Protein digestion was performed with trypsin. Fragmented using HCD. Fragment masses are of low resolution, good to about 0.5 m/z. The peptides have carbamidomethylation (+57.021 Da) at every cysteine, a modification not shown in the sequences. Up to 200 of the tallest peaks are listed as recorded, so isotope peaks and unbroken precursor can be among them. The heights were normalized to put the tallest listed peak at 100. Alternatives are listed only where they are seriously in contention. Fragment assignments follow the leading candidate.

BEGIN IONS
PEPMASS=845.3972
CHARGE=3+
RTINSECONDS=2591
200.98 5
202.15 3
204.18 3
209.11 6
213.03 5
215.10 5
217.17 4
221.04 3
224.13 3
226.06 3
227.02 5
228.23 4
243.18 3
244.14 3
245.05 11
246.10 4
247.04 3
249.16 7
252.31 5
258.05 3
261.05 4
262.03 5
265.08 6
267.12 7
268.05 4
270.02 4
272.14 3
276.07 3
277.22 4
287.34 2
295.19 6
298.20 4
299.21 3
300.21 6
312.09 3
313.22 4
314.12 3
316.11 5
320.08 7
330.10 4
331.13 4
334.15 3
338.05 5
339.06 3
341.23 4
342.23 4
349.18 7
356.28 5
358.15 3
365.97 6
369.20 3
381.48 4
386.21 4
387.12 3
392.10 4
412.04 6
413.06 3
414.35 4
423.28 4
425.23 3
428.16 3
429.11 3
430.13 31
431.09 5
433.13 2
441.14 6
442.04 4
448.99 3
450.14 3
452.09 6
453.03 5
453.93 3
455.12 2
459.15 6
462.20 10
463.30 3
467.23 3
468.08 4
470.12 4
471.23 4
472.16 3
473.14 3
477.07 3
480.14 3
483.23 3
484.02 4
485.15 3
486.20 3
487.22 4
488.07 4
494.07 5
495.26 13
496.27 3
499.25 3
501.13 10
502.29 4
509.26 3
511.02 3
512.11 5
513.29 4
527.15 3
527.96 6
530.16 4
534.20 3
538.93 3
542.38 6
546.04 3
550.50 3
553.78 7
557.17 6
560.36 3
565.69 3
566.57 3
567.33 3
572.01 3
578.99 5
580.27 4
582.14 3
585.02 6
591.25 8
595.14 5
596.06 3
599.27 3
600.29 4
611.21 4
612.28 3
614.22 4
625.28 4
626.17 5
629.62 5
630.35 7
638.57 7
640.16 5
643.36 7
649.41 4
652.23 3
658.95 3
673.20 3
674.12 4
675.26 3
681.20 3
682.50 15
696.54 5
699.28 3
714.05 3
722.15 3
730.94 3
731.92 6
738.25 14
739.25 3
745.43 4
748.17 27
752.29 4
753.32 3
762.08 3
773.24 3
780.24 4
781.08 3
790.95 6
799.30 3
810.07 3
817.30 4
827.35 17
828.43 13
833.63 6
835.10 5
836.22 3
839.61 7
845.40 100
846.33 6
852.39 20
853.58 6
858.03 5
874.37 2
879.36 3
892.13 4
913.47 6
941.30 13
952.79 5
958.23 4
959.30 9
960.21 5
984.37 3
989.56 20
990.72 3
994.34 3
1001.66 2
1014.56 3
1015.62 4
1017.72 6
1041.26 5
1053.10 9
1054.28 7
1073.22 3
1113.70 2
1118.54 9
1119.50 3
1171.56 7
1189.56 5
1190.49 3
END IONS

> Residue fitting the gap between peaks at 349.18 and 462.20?
The peaks are 113.02 apart, matching leucine or isoleucine (L/I) with residue mass 113.08.

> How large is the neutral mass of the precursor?
The m/z less the proton mass (1.00728), all multiplied by 3, is 2533.170 Da.

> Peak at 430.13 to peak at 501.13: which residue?
Observed 71.00, residue mass 71.04, matched to alanine (A).

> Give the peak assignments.
245.05 y2-NH3, 262.03 y2, 265.08 a2, 349.18 y3, 430.13 b3, 431.09 b3 isotope, 462.20 y4, 463.30 y4 isotope, 495.26 y8++, 501.13 b4, 502.29 b4 isotope, 591.25 y5, 682.50 y12++, 731.92 y13++, 738.25 y6, 739.25 y6 isotope, 748.17 y20+++, 852.39 y7, 853.58 y7 isotope, 941.30 b8-H2O, 959.30 b8, 960.21 b8 isotope, 989.56 y8, 990.72 y8 isotope, 1053.10 y19++, 1118.54 y9, 1119.50 y9 isotope, 1189.56 y10, 1190.49 y10 isotope

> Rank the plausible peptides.
YEHAEDLTLVSSAEHNFELSSR - 99%